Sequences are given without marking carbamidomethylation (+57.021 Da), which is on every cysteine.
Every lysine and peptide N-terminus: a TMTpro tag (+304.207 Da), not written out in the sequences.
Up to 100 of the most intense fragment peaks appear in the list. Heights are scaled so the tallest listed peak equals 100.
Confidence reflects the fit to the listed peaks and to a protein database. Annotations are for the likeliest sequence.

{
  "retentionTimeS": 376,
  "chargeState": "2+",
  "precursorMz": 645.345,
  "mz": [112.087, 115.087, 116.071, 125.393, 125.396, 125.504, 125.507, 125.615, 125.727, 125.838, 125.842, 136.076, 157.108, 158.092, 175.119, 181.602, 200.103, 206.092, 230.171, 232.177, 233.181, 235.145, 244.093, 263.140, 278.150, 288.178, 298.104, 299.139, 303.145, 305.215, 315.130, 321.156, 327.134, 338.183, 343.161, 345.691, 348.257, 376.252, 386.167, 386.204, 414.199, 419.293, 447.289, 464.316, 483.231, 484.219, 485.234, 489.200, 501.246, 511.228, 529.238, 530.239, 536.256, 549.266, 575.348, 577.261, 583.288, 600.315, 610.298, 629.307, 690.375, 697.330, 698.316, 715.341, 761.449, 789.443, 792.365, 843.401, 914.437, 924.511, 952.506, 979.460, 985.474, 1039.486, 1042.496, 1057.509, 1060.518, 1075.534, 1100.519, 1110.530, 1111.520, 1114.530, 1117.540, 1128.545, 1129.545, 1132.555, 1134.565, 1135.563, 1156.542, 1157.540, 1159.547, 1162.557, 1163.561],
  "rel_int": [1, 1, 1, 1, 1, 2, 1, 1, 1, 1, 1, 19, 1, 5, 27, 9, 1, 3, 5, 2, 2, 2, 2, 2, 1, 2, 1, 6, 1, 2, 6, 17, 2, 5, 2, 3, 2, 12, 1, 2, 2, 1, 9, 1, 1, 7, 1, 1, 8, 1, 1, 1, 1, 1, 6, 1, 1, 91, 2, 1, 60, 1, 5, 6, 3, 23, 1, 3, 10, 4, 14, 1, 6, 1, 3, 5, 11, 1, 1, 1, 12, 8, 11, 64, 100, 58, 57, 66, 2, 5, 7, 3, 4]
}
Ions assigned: 175.119 = y1 | 338.183 = y2 | 501.246 = y3 | 600.315 = y4 | 715.341 = y5 | 843.401 = y6 | 914.437 = y7 | 376.252 = b1 | 447.289 = b2 | 575.348 = b3 | 690.375 = b4 | 789.443 = b5 | 952.506 = b6 | 157.108 = y1-H2O | 158.092 = y1-NH3 | 321.156 = y2-NH3 | 484.219 = y3-NH3 | 583.288 = y4-NH3 | 697.330 = y5-H2O | 698.316 = y5-NH3 | 348.257 = a1 | 419.293 = a2 | 761.449 = a5 | 924.511 = a6 | 315.130 = internal-AQD | 343.161 = internal-QDV | 414.199 = internal-AQDV | 112.087 = immonium R-NH3 | 136.076 = immonium Y | 305.215 = whole tag
Ranked matches:
1. AAQDVYYR | very strong, 99%
Formula: C52[13C]7H89N13[15N]2O17 | Matched intensity: 41% | Cleavages seen: 7 of 7 | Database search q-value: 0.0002 | Protein: Dolichyl-diphosphooligosaccharide--protein glycosyltransferase subunit 1 (Rpn1, Q91YQ5) | Protein positions: 288-295 | Taxon: Mus musculus | Termini: one end was not made by the enzyme | Residues the ladder does not order: none

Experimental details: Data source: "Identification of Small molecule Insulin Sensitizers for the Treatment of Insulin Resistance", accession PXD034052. Sample origin: Mus musculus. Conditions of this sample: multiplex: pooled TMTpro-16plex channels of mixed experimental conditions. Enzymatic digestion was performed using trypsin. Instrument = Orbitrap Eclipse; fragmentation = HCD.